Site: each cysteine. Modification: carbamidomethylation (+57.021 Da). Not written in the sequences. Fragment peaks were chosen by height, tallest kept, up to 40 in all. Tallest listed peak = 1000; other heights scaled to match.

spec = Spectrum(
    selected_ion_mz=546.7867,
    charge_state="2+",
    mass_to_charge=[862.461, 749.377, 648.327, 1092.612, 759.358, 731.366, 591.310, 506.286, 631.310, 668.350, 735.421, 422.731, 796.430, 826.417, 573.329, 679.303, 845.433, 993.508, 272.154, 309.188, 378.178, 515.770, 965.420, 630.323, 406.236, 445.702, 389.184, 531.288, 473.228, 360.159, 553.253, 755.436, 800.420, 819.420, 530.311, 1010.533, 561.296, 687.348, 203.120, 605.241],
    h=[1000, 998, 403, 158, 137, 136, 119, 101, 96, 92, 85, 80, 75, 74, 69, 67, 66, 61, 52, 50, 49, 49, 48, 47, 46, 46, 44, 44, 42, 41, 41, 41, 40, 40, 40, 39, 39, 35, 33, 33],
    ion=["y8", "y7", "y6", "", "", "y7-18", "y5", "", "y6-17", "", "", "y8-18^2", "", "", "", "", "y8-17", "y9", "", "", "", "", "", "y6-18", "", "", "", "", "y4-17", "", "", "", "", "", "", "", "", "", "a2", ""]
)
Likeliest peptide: VMLTGTLSDR
Match probability: 99%
Mods: none
Formula: C45H81N13O16S
Calculated mass: 1091.5645 Da
Share of listed intensity explained: 65%
Bonds covered: 5 of 9
Source protein: 85/88 kDa calcium-independent phospholipase A2 (Pla2g6, P97819)
Taxon: Mus musculus
Stretches of unproven order: T6-R10

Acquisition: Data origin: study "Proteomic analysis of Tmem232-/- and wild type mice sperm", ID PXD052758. organism=Mus musculus. The sample: material: sperm from caudal epididymis; time: 8 weeks old; multiplexed genotypes: Tmem232 knockout and wild type. Protein cleavage by trypsin. Acquired on timsTOF Pro. These are deconvoluted peaks, so an ion of higher charge, the precursor included, can appear at its 1+ m/z.